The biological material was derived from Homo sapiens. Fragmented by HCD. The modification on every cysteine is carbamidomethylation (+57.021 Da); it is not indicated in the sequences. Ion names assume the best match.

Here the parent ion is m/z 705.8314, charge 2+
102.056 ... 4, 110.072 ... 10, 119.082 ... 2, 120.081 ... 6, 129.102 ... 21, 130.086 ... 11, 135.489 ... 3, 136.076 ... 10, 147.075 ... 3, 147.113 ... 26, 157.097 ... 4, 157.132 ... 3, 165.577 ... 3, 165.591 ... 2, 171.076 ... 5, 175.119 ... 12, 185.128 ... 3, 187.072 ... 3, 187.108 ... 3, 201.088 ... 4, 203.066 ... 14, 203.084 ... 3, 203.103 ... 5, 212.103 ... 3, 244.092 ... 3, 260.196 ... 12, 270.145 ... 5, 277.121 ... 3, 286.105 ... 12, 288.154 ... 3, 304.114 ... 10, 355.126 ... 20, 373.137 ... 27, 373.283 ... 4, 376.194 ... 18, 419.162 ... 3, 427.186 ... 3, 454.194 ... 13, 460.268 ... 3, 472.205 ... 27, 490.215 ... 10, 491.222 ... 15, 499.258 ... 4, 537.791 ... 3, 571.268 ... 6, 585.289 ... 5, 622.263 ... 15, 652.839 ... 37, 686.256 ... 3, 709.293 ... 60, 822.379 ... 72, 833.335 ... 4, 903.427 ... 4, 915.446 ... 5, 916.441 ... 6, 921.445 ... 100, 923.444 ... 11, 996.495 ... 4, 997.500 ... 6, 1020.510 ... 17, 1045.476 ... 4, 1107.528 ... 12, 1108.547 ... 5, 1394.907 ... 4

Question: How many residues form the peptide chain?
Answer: Number of residues: 13.

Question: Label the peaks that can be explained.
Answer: 921.445 is y8 | 822.379 is y7 | 709.293 is y6 | 373.137 is b4-H2O | 472.205 is b5-H2O | 376.194 is y3 | 1020.510 is y9 | 622.263 is y5 | 491.222 is y4 | 203.066 is b2 | 175.119 is y1 | 286.105 is b3-H2O | 490.215 is b5 | 304.114 is b3 | 571.268 is b6-H2O | 270.145 is internal TSV-H2O | 187.108 is internal SV | 288.154 is internal TSV

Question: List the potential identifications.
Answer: SDTSVVLSMDNSR (prob. 0.99)

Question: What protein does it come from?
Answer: Keratin, type II cytoskeletal 7 (KRT7, P08729), residues 241 to 253; it is shared, with other genes numbering 1.

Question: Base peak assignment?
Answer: The peak at m/z 921.445 belongs to y8, i.e. the last 8 residues (VLSMDNSR), charge 1+.